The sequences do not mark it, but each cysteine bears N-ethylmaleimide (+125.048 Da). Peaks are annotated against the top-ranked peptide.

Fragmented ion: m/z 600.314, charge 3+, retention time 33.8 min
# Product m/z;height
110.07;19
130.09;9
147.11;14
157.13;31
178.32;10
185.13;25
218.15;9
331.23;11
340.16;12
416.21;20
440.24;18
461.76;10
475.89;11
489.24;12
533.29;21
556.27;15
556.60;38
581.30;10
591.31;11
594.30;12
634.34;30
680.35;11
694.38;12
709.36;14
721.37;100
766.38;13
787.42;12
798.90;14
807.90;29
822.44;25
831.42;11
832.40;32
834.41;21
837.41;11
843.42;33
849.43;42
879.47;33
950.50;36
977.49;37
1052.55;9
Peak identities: 147.11: y1 +K, 218.15: y2 +A, 331.23: y3 +L, 533.29: y5 +SD, 634.34: y6 +T, 721.37: y7 +S, 849.43: y8 +Q, 977.49: y10 +GA, 807.90: y16++, 843.42: y17++ +A, 185.13: b2 +LA, 581.30: b6, 694.38: b7 +L, 822.44: b8 +Q, 879.47: b9 +G, 440.24: b9++, 950.50: b10 +A, 130.09: y1-NH3, 831.42: y8-H2O, 832.40: y8-NH3, 416.21: y8-H2O++, 798.90: y16-H2O++, 834.41: y17-H2O++, 157.13: a2, 594.30: prec-H2O+++, 110.07: imm(H)
Peptide: LAASHTLQGAQSTSDLAK
Reliability: 99%
PTMs: none; Chemical formula: C75H127N23O28; Share of listed intensity explained: 78%; Backbone bonds with an ion: 13 of 17; Measured neutral mass: 1797.920 Da

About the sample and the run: Species listed for the study: Yarrowia lipolytica and Rhodotorula toruloides. Digestion protease: trypsin. Method used for fragmentation: HCD.